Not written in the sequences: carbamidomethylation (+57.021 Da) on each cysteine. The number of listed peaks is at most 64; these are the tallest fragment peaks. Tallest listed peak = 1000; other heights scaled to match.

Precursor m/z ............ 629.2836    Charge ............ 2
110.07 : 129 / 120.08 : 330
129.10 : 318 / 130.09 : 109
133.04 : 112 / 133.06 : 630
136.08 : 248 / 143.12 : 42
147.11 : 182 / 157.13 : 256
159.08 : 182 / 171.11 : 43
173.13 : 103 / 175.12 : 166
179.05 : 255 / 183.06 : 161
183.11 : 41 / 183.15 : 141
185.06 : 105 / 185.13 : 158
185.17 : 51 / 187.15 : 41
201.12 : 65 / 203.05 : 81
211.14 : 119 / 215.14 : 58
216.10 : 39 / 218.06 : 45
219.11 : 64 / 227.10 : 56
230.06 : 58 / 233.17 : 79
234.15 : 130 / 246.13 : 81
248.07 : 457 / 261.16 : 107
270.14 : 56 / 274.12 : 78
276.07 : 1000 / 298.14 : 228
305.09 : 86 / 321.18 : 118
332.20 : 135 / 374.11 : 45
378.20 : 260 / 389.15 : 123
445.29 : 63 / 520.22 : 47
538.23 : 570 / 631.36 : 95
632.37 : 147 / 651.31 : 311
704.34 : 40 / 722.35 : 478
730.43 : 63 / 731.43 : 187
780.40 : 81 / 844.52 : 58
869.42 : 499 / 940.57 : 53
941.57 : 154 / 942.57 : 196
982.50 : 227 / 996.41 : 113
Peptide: N(+0.98)CLFAICGSSK - 99%
Modified residues: deamidation on N1
Calculated monoisotopic mass: 1256.5529 Da
Backbone bonds with an ion: 9 of 10
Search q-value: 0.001
Protein: 6-phosphogluconolactonase (LOC118279364, A0A2H1WMK7)
Measured neutral mass: 1256.553 Da
Explained peaks: [(276.07, "b2"), (538.23, "y5"), (869.42, "y8"), (722.35, "y7"), (248.07, "a2"), (120.08, "imm. F"), (129.10, "y1-H2O"), (651.31, "y6"), (378.20, "y4"), (157.13, "int. AI-CO"), (982.50, "y9"), (147.11, "y1"), (185.13, "int. AI"), (332.20, "int. LFA"), (234.15, "y2"), (389.15, "b3"), (321.18, "y3"), (133.04, "imm. C(cam)"), (130.09, "y1-NH3"), (261.16, "int. LF"), (305.09, "int. CGS"), (246.13, "int. CL-CO"), (233.17, "int. LF-CO"), (274.12, "int. CL"), (219.11, "int. FA"), (520.22, "y5-H2O"), (218.06, "int. CG"), (704.34, "y7-H2O")]

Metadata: Species listed for the study: Spodoptera frugiperda and Trichoplusia ni. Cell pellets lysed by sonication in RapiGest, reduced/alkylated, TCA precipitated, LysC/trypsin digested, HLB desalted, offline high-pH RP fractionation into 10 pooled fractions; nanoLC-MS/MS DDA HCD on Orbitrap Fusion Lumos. Recorded for this sample: strain: Sf21; material: cells; extract: tryptic peptides, high pH reversed-phase prefractionated; method: MaxQuant Andromeda peak list, HCD FTMS. The protease used was trypsin. Processing: isotope clusters collapsed and converted to charge 1; other peaks left as measured.